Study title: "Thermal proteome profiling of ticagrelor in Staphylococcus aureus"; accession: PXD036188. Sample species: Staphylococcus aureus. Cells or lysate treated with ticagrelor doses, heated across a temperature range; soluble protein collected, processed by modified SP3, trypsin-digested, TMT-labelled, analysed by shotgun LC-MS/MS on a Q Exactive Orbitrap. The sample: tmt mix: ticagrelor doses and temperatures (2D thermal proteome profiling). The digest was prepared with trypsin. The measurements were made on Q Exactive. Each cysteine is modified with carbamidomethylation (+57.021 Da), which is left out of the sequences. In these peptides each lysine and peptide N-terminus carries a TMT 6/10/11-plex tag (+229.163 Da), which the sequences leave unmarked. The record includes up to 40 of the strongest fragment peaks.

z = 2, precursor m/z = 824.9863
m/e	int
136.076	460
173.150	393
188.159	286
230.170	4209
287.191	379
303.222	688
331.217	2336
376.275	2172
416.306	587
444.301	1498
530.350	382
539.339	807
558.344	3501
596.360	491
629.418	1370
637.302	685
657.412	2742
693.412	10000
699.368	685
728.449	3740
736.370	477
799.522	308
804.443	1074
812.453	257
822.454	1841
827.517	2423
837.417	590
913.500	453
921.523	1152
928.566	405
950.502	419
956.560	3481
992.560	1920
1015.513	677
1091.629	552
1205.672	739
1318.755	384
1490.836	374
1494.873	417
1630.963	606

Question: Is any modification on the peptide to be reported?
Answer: No reportable modification.

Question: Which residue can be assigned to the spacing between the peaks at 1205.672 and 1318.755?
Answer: A residue mass of 113.084, that of leucine or isoleucine (L/I), matches the observed gap of 113.083.

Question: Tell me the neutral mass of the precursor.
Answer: The m/z less the proton mass (1.00728), all multiplied by 2, is 1647.958 Da.

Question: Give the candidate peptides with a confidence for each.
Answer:
1. TINVAVEPGYK, probability 99%

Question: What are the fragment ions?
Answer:
imm(Y)	136.08
whole tag	230.17
a1	303.22
b1	331.22
y1	376.28
a2	416.31
b2	444.30
a3	530.35
y2	539.34
b3	558.34
y3	596.36
a4	629.42
b4	657.41
y4	693.41
b5	728.45
a6	799.52
y5-H2O	804.44
y5	822.45
b6	827.52
y6	921.52
a7	928.57
b7	956.56
y7	992.56
y8	1091.63
y9	1205.67
y10	1318.76

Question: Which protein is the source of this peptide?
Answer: Iron-regulated surface determinant protein A (isdA, P0C1S5), residues 141 to 151 (not unique: other genes encoding it, 5).

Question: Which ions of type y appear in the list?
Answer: y1, y2, y3, y4, y5, y6, y7, y8, y9 and y10.

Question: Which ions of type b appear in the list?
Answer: b1, b2, b3, b4, b5, b6 and b7.

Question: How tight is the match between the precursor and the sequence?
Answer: Calculated m/z: 824.9874; error: -1.3 ppm.